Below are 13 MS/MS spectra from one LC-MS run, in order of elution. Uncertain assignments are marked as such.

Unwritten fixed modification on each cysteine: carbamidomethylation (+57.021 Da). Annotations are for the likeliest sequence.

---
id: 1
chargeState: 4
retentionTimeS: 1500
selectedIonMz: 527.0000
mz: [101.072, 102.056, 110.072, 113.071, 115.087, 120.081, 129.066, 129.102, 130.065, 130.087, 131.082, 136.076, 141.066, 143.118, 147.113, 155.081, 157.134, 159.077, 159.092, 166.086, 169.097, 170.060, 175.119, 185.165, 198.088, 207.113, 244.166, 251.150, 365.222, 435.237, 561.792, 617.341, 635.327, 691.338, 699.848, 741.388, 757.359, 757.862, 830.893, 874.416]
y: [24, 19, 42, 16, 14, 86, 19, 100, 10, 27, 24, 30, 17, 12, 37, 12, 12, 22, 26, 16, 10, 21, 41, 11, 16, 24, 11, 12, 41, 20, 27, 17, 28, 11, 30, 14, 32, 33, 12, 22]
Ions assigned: y1 (175.12), y9++ (561.79), y10++ (635.33), y11++ (699.85), y12++ (757.36), y13++ (830.89), y14++ (874.42), b2 (159.08), y11-NH3++ (691.34), b2-H2O (141.07), b3-H2O (198.09), a2 (131.08), int. GA (129.07), immonium Q (101.07), immonium E (102.06), immonium F (120.08), immonium Y (136.08), y12++ M+1 (757.86)
Sequences that fit: {"GTGAASFDEFGNSKYQNRR": "fairly confident, 90%"}
Modifications: none; Formula: C89H133N29O31

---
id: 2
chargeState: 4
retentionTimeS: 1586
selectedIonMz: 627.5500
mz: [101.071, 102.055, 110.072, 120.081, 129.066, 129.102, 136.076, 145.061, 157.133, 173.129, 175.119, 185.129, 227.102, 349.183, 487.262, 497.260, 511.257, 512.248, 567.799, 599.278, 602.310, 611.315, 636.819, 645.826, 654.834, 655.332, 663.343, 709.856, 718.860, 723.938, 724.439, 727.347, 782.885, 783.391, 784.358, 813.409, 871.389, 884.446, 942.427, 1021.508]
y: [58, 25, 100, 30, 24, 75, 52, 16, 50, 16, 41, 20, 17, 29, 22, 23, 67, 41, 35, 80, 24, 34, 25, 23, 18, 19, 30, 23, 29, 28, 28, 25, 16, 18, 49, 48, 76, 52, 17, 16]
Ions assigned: y1 (175.12), y3 (349.18), y4 (512.25), y5 (599.28), y7 (784.36), y8 (871.39), y9 (942.43), b7 (813.41), b8 (884.45), b9 (1021.51), b9++ (511.26), b10++ (567.80), b11++ (611.32), b12++ (654.83), b13++ (718.86), b11-H2O++ (602.31), b12-H2O++ (645.83), b13-H2O++ (709.86), int. SG (145.06), immonium Q (101.07), immonium E (102.06), immonium H (110.07), immonium Y (136.08), b12++ M+1 (655.33)
Sequences that fit: {"RLLEGEDAHLSSQQ(+0.98)ASGQSYSSR": "leaning, 70%", "RLLEGEDAHLSSQQASGQSYSSR as its M+1 isotope": "doubtful, 20%", "RLLEGEDAHLSSQ(+0.98)QASGQSYSSR": "doubtful, 5%"}

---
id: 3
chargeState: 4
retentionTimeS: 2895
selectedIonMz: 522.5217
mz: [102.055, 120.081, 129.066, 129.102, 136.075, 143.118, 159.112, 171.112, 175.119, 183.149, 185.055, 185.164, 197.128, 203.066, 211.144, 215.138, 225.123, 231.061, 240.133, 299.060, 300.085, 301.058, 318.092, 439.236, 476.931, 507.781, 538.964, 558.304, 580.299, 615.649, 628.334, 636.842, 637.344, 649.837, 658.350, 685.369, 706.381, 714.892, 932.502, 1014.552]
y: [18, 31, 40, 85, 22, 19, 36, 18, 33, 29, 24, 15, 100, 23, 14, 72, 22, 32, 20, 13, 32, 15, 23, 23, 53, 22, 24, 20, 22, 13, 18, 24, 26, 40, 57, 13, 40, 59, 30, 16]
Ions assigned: y1 (175.12), y11++ (658.35), y11+++ (439.24), y12++ (714.89), y12+++ (476.93), y14+++ (538.96), y16+++ (615.65), y11-NH3++ (649.84), y12-NH3++ (706.38), b2-H2O (225.12), a1 (102.06), a2 (215.14), int. DDS (318.09), immonium Y (136.08)
Sequences that fit: {"EIDDSVLGQTGPYRRPQR": "fairly confident, 90%"}
Modifications: none; Formula: C88H143N29O30

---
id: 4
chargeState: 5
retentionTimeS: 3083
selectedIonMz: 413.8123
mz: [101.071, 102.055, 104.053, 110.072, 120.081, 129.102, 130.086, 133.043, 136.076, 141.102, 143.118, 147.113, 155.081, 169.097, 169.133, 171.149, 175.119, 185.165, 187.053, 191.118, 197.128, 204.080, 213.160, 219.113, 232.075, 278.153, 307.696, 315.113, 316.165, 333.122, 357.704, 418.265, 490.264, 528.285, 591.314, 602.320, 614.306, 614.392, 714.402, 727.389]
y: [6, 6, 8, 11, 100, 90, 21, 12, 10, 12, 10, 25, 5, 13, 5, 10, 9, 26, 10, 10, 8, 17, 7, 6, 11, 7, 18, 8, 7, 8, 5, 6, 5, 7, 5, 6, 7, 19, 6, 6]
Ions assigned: y1 (147.11), y2 (278.15), y5 (614.31), y6 (727.39), y9++ (528.29), b2 (232.08), b3 (333.12), y1-H2O (129.10), y1-NH3 (130.09), b3-H2O (315.11), a1 (133.04), a2 (204.08), int. PA-CO (141.10), int. PA (169.10), int. AF-CO (191.12), int. AF (219.11), int. PAF (316.17), immonium Q (101.07), immonium E (102.06), immonium M (104.05), immonium H (110.07), immonium F (120.08)
Sequences that fit: {"CATSKPAFFAEKLHQAMK": "fairly confident, 90%"}
Modifications: only the fixed ones; Formula: C92H145N25O25S2

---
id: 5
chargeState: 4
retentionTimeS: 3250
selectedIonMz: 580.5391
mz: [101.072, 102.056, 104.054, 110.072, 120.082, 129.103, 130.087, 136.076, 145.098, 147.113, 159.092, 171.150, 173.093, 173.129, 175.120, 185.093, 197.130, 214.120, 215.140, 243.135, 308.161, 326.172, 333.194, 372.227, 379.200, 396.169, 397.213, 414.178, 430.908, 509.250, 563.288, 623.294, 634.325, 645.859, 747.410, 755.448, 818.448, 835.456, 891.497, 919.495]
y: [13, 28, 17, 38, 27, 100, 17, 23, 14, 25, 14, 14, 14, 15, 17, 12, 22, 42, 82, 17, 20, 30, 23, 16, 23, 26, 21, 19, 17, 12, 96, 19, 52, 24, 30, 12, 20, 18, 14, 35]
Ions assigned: y1 (147.11), y2 (333.19), y7 (891.50), y11++ (645.86), y11+++ (430.91), b3 (414.18), y1-H2O (129.10), y1-NH3 (130.09), b3-H2O (396.17), b4-H2O (509.25), b5-H2O (623.29), a1 (102.06), immonium H (110.07), immonium F (120.08), immonium W (159.09)
Sequences that fit: {"EFHLNESGDPSSKSTEIKWK": "fairly confident, 90%"}
Modifications: none; Formula: C102H155N27O35

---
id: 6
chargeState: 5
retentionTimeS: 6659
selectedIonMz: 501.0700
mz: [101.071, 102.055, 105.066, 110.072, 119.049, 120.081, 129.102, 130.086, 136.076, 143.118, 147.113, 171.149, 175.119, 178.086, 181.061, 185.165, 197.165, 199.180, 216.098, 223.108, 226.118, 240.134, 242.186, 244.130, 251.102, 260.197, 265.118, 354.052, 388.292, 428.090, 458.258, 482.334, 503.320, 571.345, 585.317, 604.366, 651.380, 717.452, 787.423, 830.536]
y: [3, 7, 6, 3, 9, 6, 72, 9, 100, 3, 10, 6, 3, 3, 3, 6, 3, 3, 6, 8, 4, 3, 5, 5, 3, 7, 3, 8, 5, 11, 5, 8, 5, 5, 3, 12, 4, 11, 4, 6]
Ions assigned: y1 (147.11), y2 (260.20), y3 (388.29), y4 (503.32), y5 (604.37), y6 (717.45), y7 (830.54), b2 (251.10), y1-H2O (129.10), y1-NH3 (130.09), y2-H2O (242.19), a2 (223.11), int. SQ (216.10), int. DK (244.13), int. LTDK (458.26), immonium Q (101.07), immonium E (102.06), immonium Y (136.08)
Sequences that fit: {"YSQKEDKYEEEIKILTDKLK as its M+1 isotope": "fairly confident, 90%"}
Modifications: none; Formula: C112H182N26O38

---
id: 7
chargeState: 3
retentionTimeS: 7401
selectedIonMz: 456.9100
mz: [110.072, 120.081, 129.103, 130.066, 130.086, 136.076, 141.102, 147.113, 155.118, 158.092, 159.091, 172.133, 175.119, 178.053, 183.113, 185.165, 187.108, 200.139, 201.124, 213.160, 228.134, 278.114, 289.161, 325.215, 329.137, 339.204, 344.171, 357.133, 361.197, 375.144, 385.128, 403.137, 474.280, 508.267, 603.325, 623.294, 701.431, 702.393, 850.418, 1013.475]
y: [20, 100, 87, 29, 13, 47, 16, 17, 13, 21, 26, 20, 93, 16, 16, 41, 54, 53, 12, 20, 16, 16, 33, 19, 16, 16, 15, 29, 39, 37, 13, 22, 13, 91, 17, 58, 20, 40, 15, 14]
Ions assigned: y1 (175.12), y2 (361.20), y3 (508.27), y4 (623.29), y6 (850.42), y7 (1013.48), b2 (228.13), y1-NH3 (158.09), y2-NH3 (344.17), b3-NH3 (339.20), a2 (200.14), int. YN (278.11), immonium F (120.08), immonium Y (136.08), immonium W (159.09)
Sequences that fit: {"NIKYNLDFWR": "fairly confident, 90%"}
Modifications: none; Formula: C65H93N17O16

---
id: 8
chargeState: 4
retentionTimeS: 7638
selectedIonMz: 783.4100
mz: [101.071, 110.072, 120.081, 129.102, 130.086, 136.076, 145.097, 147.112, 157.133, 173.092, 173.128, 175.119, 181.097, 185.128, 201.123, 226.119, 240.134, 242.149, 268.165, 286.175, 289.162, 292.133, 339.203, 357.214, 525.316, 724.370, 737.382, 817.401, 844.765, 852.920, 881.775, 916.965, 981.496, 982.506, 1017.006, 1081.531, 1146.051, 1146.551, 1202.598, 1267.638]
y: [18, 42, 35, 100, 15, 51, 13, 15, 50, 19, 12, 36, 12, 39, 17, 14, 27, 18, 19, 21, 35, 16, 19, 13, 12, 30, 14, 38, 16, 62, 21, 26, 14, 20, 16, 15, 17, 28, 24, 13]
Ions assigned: y1 (175.12), y2 (289.16), y12++ (724.37), y14++ (817.40), y15++ (852.92), y16++ (916.97), y17++ (981.50), y18++ (1017.01), y19++ (1081.53), y20++ (1146.05), y21++ (1202.60), y22+++ (844.77), y26+++ (982.51), b2 (185.13), b3 (286.18), b4 (357.21), b3-H2O (268.17), b4-H2O (339.20), a2 (157.13), int. AT-CO (145.10), int. AT (173.09), int. LQ (242.15), immonium Q (101.07), y20++ M+1 (1146.55)
Sequences that fit: {"LATALQKLEEAEKAADESERGMKVIENR as its M+1 isotope": "fairly confident, 85%", "other": "doubtful, 15%"}
Modifications: none; Formula: C131H225N39O47S

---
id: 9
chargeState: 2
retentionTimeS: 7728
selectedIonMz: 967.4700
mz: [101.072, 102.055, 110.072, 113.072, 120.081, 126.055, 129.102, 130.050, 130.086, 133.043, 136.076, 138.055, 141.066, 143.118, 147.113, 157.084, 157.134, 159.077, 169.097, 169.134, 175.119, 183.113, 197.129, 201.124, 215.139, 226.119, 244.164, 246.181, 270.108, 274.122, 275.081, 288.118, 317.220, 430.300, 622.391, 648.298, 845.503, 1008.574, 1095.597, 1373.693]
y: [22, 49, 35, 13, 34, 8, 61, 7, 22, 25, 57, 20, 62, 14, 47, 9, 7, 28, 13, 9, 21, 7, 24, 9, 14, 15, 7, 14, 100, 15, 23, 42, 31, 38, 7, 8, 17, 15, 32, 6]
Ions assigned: y1 (147.11), y2 (246.18), y3 (317.22), y4 (430.30), y8 (845.50), y9 (1008.57), y10 (1095.60), y12 (1373.69), b2 (159.08), b3 (288.12), y1-H2O (129.10), y1-NH3 (130.09), b2-H2O (141.07), b3-H2O (270.11), int. TI-H2O (197.13), int. TI (215.14), int. IC (274.12), immonium E (102.06), immonium C(cam) (133.04), immonium Y (136.08)
Sequences that fit: {"GTEICN(+0.98)YSYSNTILAVK": "leaning, 80%", "GTEICNYSYSNTILAVK as its M+1 isotope": "doubtful, 10%"}
Either deamidation, or the instrument picked a heavier isotope.

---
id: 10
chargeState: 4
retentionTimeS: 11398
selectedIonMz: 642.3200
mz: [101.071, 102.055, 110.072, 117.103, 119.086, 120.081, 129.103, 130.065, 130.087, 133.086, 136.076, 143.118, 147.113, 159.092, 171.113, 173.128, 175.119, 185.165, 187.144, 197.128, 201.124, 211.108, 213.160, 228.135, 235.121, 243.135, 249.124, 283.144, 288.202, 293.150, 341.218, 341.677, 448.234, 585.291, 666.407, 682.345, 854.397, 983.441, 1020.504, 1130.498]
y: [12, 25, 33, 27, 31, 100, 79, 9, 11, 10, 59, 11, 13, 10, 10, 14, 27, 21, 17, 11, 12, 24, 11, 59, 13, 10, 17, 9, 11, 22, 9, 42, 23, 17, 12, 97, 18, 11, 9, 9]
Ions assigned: y1 (175.12), y2 (288.20), y3 (448.23), y4 (585.29), y4++ (293.15), y5 (682.35), y5++ (341.68), y7 (854.40), y8 (983.44), y9 (1130.50), b2 (228.14), b3 (341.22), b2-NH3 (211.11), int. SI-CO (173.13), int. IV-CO (185.17), int. SI (201.12), int. IV (213.16), int. PH (235.12), int. LE (243.14), immonium Q (101.07), immonium E (102.06), immonium H (110.07), immonium F (120.08), immonium Y (136.08)
Sequences that fit: {"VQIVSIKDYFLEFEGDPHCLR as its M+1 isotope": "fairly confident, 90%"}
Modifications: only the fixed ones; Formula: C117H177N29O34S

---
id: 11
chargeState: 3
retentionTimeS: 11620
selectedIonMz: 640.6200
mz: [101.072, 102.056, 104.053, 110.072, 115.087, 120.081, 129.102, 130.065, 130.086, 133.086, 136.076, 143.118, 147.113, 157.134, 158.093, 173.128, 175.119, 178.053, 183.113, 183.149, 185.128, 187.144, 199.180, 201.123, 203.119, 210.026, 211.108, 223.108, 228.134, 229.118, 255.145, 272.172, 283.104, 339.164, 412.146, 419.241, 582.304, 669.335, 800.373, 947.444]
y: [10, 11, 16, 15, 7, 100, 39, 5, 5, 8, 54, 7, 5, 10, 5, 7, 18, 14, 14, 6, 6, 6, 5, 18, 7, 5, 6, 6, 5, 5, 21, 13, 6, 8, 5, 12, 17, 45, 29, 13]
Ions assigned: y1 (175.12), y2 (272.17), y3 (419.24), y4 (582.30), y5 (669.34), y6 (800.37), y7 (947.44), b2 (229.12), y1-NH3 (158.09), y2-NH3 (255.15), b2-H2O (211.11), b3-H2O (339.16), a1 (102.06), a2 (201.12), int. VQ (228.13), immonium Q (101.07), immonium M (104.05), immonium F (120.08), immonium Y (136.08)
Sequences that fit: {"EVQGN(+0.98)ESDLFMSYFPR": "fairly confident, 90%", "EVQ(+0.98)GNESDLFMSYFPR": "doubtful, 10%"}
Localization is not certain.
Modifications: deamidation on N5; Formula: C85H122N20O29S

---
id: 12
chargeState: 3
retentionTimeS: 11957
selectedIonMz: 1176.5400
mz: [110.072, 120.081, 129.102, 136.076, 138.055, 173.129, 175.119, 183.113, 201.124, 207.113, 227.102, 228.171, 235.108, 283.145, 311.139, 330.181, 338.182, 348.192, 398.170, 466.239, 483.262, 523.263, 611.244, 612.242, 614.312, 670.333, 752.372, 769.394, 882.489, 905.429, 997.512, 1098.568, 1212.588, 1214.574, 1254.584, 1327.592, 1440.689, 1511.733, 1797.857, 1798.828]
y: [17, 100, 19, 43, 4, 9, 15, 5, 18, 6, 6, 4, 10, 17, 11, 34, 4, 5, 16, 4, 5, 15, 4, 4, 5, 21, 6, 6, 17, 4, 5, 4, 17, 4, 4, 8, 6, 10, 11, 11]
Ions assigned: y1 (175.12), y2 (338.18), y3 (466.24), y4 (523.26), y5 (670.33), y6 (769.39), y7 (882.49), y8 (997.51), y9 (1098.57), y10 (1212.59), y12 (1440.69), y13 (1511.73), y17 (1797.86), b2 (201.12), b3 (348.19), y6-NH3 (752.37), b2-H2O (183.11), b3-H2O (330.18), a2 (173.13), int. SF-CO (207.11), int. SF (235.11), int. FY-CO (283.15), int. FY (311.14), int. SFY (398.17), immonium H (110.07), immonium F (120.08), immonium Y (136.08)
Sequences that fit: {"ISFYMTN(+0.98)YGEEGTHVGSAAALDNTDLVFGQYR": "fairly confident, 85%", "ISFYMTNYGEEGTHVGSAAALDNTDLVFGQYR as its M+1 isotope": "doubtful, 5%"}
Either deamidation, or the instrument picked a heavier isotope.
Modifications: deamidation on N7; Formula: C156H227N39O53S

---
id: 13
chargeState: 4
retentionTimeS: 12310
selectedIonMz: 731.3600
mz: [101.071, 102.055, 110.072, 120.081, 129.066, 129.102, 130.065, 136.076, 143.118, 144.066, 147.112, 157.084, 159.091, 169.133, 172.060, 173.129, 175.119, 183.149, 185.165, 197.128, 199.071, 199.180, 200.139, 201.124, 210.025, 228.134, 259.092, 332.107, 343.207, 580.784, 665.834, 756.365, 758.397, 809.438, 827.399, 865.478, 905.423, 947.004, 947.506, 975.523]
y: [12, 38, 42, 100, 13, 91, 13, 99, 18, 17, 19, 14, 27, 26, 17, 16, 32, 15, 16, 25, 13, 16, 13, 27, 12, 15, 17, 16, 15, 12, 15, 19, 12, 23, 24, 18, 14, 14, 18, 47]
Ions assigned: y1 (175.12), y7 (756.37), y15++ (865.48), y16++ (947.00), y17++ (975.52), b3 (332.11), b2-H2O (199.07), int. AVG (228.13), immonium H (110.07), immonium F (120.08), immonium Y (136.08), y16++ M+1 (947.51)
Sequences that fit: {"DTDAAVGDN(+0.98)IGYITFVLFPRHTNASAR": "tentative, 45%", "DTDAAVGDNIGYITFVLFPRHTNASAR as its M+1 isotope": "doubtful, 10%", "other": "tentative, 45%"}
Either deamidation, or the instrument picked a heavier isotope.

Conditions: In terms of species, the sample is from Homo sapiens. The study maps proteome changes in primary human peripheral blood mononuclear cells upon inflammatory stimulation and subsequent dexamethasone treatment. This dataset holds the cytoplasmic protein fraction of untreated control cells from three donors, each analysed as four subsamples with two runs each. Conditions of this sample: material: peripheral blood mononuclear cells; treatment: untreated control; extract: cytoplasmic proteins; method: LC-MS/MS, Q Exactive. Proteolysis: trypsin. MS2 fragmentation method: HCD.